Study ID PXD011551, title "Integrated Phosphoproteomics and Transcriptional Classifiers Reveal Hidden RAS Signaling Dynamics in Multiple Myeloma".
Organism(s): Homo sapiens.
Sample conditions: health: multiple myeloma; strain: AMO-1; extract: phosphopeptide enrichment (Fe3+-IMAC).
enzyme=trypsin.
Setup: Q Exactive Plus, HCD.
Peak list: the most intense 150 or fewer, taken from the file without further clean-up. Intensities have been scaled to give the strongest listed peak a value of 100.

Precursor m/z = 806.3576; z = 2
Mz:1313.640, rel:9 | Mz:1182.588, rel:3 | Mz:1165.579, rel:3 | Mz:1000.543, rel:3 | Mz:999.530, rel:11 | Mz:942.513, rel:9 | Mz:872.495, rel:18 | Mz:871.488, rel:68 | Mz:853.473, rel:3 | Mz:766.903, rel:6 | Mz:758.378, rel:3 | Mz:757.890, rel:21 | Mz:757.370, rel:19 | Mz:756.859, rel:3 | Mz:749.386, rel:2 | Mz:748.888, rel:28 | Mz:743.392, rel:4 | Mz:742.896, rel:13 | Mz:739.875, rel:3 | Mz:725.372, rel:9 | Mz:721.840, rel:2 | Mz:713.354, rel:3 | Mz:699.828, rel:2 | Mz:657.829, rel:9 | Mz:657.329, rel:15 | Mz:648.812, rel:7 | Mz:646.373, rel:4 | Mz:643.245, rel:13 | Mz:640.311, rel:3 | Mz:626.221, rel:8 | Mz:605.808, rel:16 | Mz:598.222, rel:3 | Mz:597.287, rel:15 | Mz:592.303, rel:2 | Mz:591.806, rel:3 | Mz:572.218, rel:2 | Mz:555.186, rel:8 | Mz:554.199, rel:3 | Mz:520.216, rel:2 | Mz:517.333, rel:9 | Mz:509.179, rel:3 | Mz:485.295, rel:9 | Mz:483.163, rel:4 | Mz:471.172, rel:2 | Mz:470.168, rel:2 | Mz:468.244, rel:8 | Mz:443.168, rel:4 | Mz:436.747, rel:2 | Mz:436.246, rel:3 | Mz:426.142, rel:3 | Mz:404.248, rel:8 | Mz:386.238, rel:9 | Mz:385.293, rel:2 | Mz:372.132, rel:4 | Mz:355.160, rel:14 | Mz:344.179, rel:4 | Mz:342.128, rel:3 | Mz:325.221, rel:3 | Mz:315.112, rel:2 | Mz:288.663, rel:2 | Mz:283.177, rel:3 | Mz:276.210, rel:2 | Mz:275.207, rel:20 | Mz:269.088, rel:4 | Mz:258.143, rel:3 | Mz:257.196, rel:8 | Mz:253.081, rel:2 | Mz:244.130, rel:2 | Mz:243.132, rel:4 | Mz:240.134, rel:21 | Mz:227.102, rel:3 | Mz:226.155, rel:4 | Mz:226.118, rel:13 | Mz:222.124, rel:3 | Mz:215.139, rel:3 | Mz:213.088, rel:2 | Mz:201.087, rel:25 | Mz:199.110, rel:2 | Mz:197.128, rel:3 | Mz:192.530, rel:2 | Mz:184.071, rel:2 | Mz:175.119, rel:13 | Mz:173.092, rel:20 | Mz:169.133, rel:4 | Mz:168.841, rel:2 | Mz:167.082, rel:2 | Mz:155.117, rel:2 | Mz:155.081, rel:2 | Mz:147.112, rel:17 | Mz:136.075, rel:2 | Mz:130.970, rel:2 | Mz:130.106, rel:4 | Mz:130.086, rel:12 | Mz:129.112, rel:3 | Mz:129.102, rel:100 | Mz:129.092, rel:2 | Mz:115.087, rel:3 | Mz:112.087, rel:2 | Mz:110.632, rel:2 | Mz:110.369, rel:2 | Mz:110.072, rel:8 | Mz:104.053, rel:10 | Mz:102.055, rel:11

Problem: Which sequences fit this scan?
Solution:
- AEMS[Phospho]NGAPQELEKK: 99%

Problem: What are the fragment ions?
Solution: 147.112 [y1], 275.207 [y2], 404.248 [y3], 517.333 [y4], 646.373 [y5], 871.488 [y7], 436.246 [y7(2+)], 942.513 [y8], 201.087 [b2], 129.102 [y1-H2O], 130.086 [y1-NH3], 257.196 [y2-H2O], 386.238 [y3-H2O], 853.473 [y7-H2O], 591.806 [y11-H3PO4(2+)], 1313.640 [y12-H3PO4], 657.329 [y12-H3PO4(2+)], 721.840 [y13-H3PO4(2+)], 572.218 [b6-H3PO4], 643.245 [b7-H3PO4], 173.092 [a2], 757.370 [p-H3PO4(2+)], 226.118 [int(GAP)], 355.160 [int(PQE)], 468.244 [int(PQEL)], 597.287 [int(PQELE)], 102.055 [Imm-E], 104.053 [Imm-M], 130.106 [y1-H2O 13C], 276.210 [y2 13C], 436.747 [y7(2+) 13C], 592.303 [y11-H3PO4(2+) 13C], 657.829 [y12-H3PO4(2+) 13C], 872.495 [y7 13C]